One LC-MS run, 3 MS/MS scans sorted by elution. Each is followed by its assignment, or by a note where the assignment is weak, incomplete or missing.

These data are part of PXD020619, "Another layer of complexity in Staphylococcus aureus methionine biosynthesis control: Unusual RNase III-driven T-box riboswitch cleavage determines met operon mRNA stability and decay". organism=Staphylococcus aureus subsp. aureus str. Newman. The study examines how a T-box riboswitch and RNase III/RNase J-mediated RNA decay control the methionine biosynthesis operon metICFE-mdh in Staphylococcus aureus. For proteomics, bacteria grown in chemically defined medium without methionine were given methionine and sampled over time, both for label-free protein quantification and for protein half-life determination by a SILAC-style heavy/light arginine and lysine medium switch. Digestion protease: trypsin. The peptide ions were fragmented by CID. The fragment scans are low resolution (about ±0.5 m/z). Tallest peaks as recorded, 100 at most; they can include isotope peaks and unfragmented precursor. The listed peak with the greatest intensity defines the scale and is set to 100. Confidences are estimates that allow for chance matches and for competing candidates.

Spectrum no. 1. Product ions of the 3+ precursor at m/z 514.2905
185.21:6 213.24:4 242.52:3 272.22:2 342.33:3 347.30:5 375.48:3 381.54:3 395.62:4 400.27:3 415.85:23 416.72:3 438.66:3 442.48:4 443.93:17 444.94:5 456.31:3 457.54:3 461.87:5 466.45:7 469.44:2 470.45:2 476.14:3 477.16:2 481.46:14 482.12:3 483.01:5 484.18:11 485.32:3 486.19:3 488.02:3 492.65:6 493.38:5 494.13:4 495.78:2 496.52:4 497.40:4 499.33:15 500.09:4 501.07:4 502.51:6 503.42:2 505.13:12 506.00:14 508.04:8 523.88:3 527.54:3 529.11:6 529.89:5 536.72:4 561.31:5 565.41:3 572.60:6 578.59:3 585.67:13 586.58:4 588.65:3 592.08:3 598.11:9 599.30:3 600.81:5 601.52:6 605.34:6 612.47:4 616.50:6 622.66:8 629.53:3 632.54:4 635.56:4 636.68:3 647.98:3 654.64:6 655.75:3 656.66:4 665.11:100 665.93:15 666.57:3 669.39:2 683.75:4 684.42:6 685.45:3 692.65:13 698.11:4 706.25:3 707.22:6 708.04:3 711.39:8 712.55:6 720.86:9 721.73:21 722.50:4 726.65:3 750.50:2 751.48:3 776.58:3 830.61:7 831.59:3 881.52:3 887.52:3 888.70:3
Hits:
1. VIKEALPK(cam)EEAEK [55%]
2. VIK(cam)EALPKEEAEK [5%]
3. VIKE(cam)ALPKEEAEK [5%]
Localization is not certain.
Precursor neutral mass: 1539.850 Da
Explained peaks (top candidate): [(476.14, "y4"), (605.34, "y5"), (887.52, "y7"), (665.11, "y11^2"), (721.73, "y12^2"), (481.46, "y12^3"), (213.24, "b2"), (751.48, "b7"), (598.11, "b10^2"), (443.93, "y11^3 or y7^2")]

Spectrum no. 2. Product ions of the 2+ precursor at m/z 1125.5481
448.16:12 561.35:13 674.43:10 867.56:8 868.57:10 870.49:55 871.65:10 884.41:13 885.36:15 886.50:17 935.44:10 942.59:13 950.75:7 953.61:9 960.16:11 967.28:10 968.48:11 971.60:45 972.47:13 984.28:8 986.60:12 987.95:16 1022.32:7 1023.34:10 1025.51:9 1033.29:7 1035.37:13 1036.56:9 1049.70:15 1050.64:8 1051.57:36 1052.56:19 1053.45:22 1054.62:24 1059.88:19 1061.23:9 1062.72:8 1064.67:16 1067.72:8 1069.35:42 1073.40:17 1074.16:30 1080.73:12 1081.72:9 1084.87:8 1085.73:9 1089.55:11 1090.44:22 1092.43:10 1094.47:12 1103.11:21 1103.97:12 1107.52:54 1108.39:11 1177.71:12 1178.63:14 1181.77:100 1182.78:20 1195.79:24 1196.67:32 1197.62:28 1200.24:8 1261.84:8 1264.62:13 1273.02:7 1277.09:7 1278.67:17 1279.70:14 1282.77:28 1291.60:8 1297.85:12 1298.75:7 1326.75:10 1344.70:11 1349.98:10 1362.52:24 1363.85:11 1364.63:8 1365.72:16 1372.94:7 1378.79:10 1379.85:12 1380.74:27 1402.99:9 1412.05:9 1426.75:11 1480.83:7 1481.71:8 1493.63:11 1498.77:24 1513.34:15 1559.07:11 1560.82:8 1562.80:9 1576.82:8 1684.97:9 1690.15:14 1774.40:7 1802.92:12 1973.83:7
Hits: no peptide assigned
Precursor neutral mass: 2249.082 Da

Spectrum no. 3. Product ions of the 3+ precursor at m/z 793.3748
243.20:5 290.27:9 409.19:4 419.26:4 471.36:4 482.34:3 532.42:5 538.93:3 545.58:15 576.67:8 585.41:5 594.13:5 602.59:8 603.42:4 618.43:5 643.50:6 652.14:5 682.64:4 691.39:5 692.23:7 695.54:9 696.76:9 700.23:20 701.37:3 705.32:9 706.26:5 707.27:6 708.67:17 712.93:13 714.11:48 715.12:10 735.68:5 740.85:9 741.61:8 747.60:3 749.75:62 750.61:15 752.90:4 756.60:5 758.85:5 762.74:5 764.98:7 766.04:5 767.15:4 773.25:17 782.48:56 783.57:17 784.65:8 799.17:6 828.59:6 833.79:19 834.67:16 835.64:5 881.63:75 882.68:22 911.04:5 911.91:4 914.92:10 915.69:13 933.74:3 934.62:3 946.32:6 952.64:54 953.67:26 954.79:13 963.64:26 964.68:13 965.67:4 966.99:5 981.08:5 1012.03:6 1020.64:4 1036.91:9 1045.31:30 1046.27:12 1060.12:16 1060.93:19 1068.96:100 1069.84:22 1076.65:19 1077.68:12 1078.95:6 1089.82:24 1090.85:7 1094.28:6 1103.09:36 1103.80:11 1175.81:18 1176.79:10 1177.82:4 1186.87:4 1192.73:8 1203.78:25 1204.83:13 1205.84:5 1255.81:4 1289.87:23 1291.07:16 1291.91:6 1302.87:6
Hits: no confident match
Precursor neutral mass: 2377.103 Da